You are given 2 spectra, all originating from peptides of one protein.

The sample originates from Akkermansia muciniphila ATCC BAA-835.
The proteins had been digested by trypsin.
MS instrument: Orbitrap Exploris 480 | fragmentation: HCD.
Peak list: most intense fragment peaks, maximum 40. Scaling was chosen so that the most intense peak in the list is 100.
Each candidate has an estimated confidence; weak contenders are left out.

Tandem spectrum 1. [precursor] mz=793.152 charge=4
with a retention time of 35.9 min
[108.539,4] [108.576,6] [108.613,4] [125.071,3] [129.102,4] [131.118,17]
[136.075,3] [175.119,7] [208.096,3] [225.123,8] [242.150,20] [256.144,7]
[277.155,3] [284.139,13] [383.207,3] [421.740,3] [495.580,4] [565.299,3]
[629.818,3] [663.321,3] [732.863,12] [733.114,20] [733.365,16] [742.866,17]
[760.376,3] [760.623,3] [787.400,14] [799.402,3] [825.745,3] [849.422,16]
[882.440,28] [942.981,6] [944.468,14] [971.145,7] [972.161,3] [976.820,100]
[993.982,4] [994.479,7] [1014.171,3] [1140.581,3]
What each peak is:
* 175.12 = y1 +R
* 421.74 = y6++
* 565.30 = y9++ +SAE
* 629.82 = y10++ +E
* 742.87 = y12++ +PE
* 495.58 = y12+++
* 799.40 = y13++ +L
* 942.98 = y16++ +SSL
* 787.40 = y20+++
* 825.75 = y21+++ +D
* 849.42 = y22+++ +A
* 882.44 = y23+++ +V
* 944.47 = y24+++ +W
* 976.82 = y25+++ +P
* 732.86 = y25++++
* 242.15 = b2 +LQ
* 225.12 = b2-NH3
* 256.14 = int. PW-CO
* 284.14 = int. PW
* 383.21 = int. PWV
* 733.11 = y25++++ isotope
* 733.37 = y25++++ 2nd isotope
Putative peptide: LQPWVADGRFDSSLLPEESAELRNFHR (prob. 99%)

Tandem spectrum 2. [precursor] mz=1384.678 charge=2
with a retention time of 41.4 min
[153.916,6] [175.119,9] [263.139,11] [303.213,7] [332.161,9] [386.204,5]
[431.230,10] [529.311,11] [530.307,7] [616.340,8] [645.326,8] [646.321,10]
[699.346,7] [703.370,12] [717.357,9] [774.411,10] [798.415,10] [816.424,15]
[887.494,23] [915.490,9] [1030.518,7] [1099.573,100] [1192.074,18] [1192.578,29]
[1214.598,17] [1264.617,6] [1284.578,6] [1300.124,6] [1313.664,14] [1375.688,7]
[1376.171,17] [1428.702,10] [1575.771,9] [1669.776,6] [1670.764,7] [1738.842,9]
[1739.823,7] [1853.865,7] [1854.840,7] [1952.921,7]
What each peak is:
* 175.12 = y1 +R
* 303.21 = y2 +K
* 529.31 = y4 +PE
* 616.34 = y5 +S
* 703.37 = y6 +S
* 774.41 = y7 +A
* 887.49 = y8 +L
* 1099.57 = y10 +PD
* 1214.60 = y11 +D
* 1313.66 = y12 +V
* 1428.70 = y13 +D
* 1575.77 = y14 +F
* 1738.84 = y15 +Y
* 1853.87 = y16 +D
* 1952.92 = y17 +V
* 1192.07 = y21++
* 386.20 = b5
* 646.32 = b7 +PY
* 717.36 = b8 +A
* 816.42 = b9 +V
* 915.49 = b10 +V
* 1030.52 = b11 +D
* 1669.78 = b16
* 699.35 = b8-H2O
* 798.42 = b9-H2O
* 1376.17 = precursor-NH3++
* 332.16 = int. PYA
* 431.23 = int. PYAV
* 645.33 = int. PYAVVD
* 1192.58 = y21++ isotope
Putative peptide: GLAGSPYAVVDYFDVDPDLASSPEKR (prob. 99%)

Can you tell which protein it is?
Alpha amylase catalytic region (Amuc_1637, B2UM13).

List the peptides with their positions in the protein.
GLAGSPYAVVDYFDVDPDLASSPEKR (65-90), LQPWVADGRFDSSLLPEESAELRNFHR (416-442).

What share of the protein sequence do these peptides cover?
They account for 53 of the protein's 574 residues (9%).